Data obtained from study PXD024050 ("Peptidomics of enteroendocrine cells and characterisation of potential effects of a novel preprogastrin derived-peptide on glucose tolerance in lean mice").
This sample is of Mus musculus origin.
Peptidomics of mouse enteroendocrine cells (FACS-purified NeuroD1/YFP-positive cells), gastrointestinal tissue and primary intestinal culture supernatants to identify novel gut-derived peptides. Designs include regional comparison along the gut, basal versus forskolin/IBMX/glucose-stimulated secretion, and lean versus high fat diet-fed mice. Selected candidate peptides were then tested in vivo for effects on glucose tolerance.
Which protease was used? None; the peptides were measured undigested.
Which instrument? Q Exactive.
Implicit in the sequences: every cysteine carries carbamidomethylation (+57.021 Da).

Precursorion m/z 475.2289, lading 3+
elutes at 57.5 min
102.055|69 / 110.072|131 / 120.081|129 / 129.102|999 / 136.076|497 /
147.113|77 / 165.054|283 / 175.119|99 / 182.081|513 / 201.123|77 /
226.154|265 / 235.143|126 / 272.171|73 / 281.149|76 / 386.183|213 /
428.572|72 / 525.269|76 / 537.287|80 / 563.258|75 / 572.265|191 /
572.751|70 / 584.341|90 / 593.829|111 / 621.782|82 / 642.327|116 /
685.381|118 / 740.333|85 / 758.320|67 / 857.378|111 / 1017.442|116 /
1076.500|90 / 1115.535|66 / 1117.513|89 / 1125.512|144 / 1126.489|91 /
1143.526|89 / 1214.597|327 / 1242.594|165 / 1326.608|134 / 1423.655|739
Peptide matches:
1. PKCPKCDKEVY (prob. 0.99)
Mods: only the fixed ones | Elemental formula: C61H98N16O19S2 | Precursor error: +0.9 ppm | Backbone bonds with an ion: 5 of 10 | Taxon: Mus musculus | Measured neutral mass: 1422.665 Da
Fragment ions: 102.06 immonium E | 136.08 immonium Y | 182.08 y1 | 226.15 b2 | 281.15 y2 | 386.18 b3 | 563.26 b9-H2O++ | 572.27 b9++ | 1115.54 a9 | 1125.51 b9-H2O | 1126.49 b9-NH3 | 1143.53 b9 | 1214.60 a10 | 1242.59 b10 | 1326.61 y10